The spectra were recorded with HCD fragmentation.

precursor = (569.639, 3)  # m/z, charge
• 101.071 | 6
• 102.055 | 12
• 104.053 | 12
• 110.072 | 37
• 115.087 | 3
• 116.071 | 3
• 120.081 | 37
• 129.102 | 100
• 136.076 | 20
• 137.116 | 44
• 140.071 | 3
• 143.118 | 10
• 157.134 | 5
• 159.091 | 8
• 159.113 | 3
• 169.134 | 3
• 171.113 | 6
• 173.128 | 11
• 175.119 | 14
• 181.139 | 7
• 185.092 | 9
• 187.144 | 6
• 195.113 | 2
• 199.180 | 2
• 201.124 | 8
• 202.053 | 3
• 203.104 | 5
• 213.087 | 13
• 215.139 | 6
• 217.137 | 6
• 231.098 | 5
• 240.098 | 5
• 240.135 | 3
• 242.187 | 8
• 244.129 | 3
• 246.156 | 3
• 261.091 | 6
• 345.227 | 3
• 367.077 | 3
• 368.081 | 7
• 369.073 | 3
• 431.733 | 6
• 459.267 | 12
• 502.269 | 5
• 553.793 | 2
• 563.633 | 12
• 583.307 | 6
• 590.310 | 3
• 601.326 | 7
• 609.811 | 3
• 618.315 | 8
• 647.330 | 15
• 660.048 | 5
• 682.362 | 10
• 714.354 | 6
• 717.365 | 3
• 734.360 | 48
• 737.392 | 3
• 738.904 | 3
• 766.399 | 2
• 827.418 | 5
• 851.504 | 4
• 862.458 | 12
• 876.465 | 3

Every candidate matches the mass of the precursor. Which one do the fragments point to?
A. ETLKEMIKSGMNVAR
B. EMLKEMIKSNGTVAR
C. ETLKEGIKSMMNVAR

It is A, ETLKEMIKSGMNVAR. The b and y ions that match come to 15 for A, 5 for B and 11 for C.

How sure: 99%
Peaks accounted for: [(734.36, "y7"), (647.33, "y6"), (175.12, "y1"), (213.09, "b2-H2O"), (102.06, "a1"), (104.05, "immonium M"), (862.46, "y8"), (563.63, "p-H2O^3"), (459.27, "y4"), (682.36, "y12^2"), (618.32, "y11^2"), (601.33, "b5"), (714.35, "b6-H2O"), (583.31, "b5-H2O"), (431.73, "y8^2"), (502.27, "int. LKEM"), (231.10, "b2"), (203.10, "a2"), (246.16, "y2"), (345.23, "y3"), (738.90, "y13^2"), (590.31, "y5"), (553.79, "y10^2")]